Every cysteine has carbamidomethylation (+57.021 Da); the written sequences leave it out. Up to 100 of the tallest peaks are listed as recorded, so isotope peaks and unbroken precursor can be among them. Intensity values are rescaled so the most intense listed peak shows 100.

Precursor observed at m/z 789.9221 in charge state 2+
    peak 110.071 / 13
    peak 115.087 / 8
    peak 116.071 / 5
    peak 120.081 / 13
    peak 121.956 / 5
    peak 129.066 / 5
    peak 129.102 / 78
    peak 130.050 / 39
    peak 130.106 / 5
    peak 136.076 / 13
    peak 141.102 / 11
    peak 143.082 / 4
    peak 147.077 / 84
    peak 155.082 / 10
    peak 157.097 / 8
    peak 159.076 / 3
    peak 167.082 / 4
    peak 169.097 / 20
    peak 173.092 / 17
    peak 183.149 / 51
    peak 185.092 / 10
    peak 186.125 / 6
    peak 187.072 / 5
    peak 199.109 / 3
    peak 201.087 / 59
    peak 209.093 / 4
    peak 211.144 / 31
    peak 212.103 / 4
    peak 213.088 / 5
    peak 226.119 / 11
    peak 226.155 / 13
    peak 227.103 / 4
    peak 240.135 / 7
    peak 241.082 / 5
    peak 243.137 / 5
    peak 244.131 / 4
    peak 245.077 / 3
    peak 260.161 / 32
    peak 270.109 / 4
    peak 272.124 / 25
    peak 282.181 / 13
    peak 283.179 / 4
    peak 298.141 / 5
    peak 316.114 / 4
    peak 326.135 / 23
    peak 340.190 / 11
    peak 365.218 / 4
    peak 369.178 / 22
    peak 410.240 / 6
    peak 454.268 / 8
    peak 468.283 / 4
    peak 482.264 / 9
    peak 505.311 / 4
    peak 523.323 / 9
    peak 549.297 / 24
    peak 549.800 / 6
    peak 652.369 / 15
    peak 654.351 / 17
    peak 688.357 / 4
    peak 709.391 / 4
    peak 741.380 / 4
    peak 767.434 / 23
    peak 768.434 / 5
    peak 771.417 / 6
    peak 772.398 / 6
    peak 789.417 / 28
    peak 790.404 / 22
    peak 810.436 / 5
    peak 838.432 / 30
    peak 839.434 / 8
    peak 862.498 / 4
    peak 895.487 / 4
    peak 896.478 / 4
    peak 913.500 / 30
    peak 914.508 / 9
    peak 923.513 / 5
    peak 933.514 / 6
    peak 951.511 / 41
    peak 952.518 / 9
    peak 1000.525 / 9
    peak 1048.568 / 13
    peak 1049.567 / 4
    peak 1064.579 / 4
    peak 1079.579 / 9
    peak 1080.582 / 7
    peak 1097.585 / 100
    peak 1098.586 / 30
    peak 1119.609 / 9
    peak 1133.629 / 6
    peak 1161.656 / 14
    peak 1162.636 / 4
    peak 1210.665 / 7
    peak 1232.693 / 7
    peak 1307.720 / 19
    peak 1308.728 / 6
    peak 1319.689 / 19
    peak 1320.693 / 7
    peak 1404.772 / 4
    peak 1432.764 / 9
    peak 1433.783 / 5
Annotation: 147.077 y1, 260.161 y2, 688.357 y6, 913.500 y8, 1000.525 y9, 1097.585 y10, 549.297 y10^2, 1210.665 y11, 1307.720 y12, 201.087 b2, 272.124 b3, 369.178 b4, 482.264 b5, 1133.629 b11, 1319.689 b13, 1432.764 b14, 129.066 y1-H2O, 130.050 y1-NH3, 243.137 y2-NH3, 895.487 y8-H2O, 896.478 y8-NH3, 1079.579 y10-H2O, 173.092 a2, 244.131 a3, 454.268 a5, 1404.772 a14, 141.102 internal AP-CO, 157.097 internal PS-CO, 159.076 internal EG-CO, 167.082 internal PS-H2O, 169.097 internal AP, 183.149 internal PL-CO, 185.092 internal PS, 187.072 internal EG, 211.144 internal PL, 226.155 internal PK, 282.181 internal APL, 298.141 internal EAP, 316.114 internal EGE, 410.240 internal PSPK, 468.283 internal PKLE, 523.323 internal PSPKL, 652.369 internal PSPKLE, 654.351 internal PKLEGE, 549.800 y10^2+i, 914.508 y8+i, 1080.582 y10-H2O+i, 1098.586 y10+i, 1308.728 y12+i, 1320.693 b13+i
Peptide candidates: {"AEAPLPSPKLEGELQ": "secure"}
Mods: none | Theoretical neutral mass: 1577.8301 Da | Precursor error: -0.3 ppm | Cleavages seen: 10 of 14 | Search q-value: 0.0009 | Source protein: Neuroblast differentiation-associated protein AHNAK (AHNAK, Q09666) | Protein positions: 5104-5118 | Protein's organism: Homo sapiens | Residues the ladder does not order: A1-E2, P8-K9, L10-E11, G12-E13

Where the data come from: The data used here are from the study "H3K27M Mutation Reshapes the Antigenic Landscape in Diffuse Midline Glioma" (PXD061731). Biological source: Homo sapiens. Cell pellets lysed in CHAPS buffer; HLA-I complexes immunoprecipitated with W6/32 on magnetic protein A beads; acid elution, C18 cleanup, stepwise acetonitrile fractions pooled into three pools; nanoLC C18 90-min gradient, Orbitrap Exploris 480 DDA, HCD. Sample conditions: strain: BT245; material: cells; genotype: H3K27M knockout (mutant H3F3A allele disrupted); health: diffuse midline glioma, H3K27-altered; treatment: untreated; medium: tumour stem medium; extract: HLA class I immunoprecipitation (W6/32). Enzyme field: none; sample not digested. Data were collected with HCD fragmentation on Orbitrap Exploris 480.